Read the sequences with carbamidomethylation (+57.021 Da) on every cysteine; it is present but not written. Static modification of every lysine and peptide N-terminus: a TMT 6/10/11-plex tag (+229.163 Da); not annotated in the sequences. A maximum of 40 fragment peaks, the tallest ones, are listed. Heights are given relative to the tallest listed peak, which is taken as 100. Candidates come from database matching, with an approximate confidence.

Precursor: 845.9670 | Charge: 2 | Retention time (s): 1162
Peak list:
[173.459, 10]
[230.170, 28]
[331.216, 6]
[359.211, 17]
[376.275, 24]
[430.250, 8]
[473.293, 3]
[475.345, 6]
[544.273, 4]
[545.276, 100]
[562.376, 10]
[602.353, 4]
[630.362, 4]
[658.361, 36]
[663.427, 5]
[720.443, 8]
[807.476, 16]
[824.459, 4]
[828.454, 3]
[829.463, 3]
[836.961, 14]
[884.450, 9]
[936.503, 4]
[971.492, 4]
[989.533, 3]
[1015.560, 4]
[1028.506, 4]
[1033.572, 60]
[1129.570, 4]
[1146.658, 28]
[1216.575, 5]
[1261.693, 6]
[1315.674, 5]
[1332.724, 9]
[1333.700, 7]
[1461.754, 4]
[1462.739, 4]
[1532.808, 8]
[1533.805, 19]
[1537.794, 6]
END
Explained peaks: y1 +K 376.275, y2 +V 475.345, y3 +S 562.376, y4 +T 663.427, y5 +G 720.443, y6 +S 807.476, y7 +E 936.503, y8 +P 1033.572, y9 +L 1146.658, y10 +D 1261.693, y11 +A 1332.724, b1 +E 359.211, b2 +A 430.250, b3 +D 545.276, b4 +L 658.361, b6 +PE 884.450, b7 +S 971.492, b8 +G 1028.506, b9 +T 1129.570, b10 +S 1216.575, b11 +V 1315.674, y8-H2O 1015.560, a1 331.216, a4 630.362, precursor-H2O^2 836.961, tag ion 230.170
Suggested sequence: EADLPESGTSVK
Confidence: firm, 99%
Competing matches: none
Mods: only the fixed ones
Elemental formula: C67[13C]8H125N15[15N]2O26
Calculated mass: 1689.9191 Da
Bond coverage: 11 of 11
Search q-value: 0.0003
Precursor neutral mass: 1689.919 Da
Residues the ladder does not order: none

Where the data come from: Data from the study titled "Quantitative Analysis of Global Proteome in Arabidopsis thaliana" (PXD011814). The sample was prepared from Arabidopsis thaliana. Sample details: material: seedling. Enzyme: trypsin. The peptide ions were fragmented by HCD; the mass spectrometer was Q Exactive.